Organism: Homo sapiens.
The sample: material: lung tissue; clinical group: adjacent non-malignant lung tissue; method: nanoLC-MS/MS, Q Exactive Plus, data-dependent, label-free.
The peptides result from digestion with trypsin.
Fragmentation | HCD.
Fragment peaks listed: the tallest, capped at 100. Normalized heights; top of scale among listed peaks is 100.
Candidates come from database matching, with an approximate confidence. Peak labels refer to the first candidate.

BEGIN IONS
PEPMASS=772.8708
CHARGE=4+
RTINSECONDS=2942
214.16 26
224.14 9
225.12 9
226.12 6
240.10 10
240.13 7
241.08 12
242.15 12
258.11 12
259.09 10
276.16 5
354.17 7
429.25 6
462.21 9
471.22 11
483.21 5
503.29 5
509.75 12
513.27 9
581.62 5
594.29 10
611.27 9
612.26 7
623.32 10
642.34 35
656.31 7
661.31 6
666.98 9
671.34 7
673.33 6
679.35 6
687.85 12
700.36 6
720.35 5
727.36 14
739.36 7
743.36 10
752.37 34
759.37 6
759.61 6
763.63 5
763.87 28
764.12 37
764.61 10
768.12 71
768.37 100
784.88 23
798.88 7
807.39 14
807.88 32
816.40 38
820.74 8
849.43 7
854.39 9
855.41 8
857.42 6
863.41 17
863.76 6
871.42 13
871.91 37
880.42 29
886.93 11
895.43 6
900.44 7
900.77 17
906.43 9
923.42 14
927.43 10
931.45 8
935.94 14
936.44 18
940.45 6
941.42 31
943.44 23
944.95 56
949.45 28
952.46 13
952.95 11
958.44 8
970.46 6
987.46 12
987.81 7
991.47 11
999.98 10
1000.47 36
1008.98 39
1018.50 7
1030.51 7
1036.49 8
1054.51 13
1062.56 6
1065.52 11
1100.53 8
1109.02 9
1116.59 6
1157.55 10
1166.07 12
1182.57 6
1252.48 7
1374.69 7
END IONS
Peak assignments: {"a2": 214.16, "b2-H2O": 224.14, "b2-NH3": 225.12, "int. QE-H2O": 240.10, "int. EE-H2O": 241.08, "b2": 242.15, "int. QE": 258.11, "int. EE": 259.09, "y2": 276.16, "b3-NH3": 354.17, "b8-NH3++": 471.22, "b4-NH3": 483.21, "y4": 503.29, "b5-H2O": 611.27, "b5-NH3": 612.26, "y10++": 623.32, "b11-NH3++": 656.31, "y11-NH3++": 679.35, "y11++": 687.85, "b6-H2O": 739.36, "y12-H2O++": 743.36, "y12++": 752.37, "precursor-H2O++++": 768.12, "precursor-NH3++++": 768.37, "y13-H2O++": 807.39, "y13-NH3++": 807.88, "y13++": 816.40, "b7-NH3": 854.39, "b14++": 857.42, "y21+++": 863.41, "b7": 871.42, "y14-NH3++": 871.91, "y14++": 880.42, "b22+++": 900.44, "b22+++ iso1": 900.77, "y22+++": 906.43, "y15-H2O++": 935.94, "y15-NH3++": 936.44, "b8-H2O": 940.45, "b8-NH3": 941.42, "y15++": 944.95, "y23+++": 949.45, "b8": 958.44, "y16-H2O++": 999.98, "y16-NH3++": 1000.47, "y16++": 1008.98, "b9-NH3": 1054.51, "y17++": 1065.52, "y18-NH3++": 1100.53, "y18++": 1109.02, "y9": 1116.59, "y19-NH3++": 1157.55, "y19++": 1166.07, "b10-NH3": 1182.57, "y11": 1374.69}
Assignment: QLEEEKNSLQEQQEEEEEARKNLEK as its M+1 isotope
Confidence in the match: 90%
Modifications: none
Elemental formula: C126H207N37O53
Monoisotopic mass: 3086.4640 Da
Matched intensity: 67%
Bond coverage: 17 of 24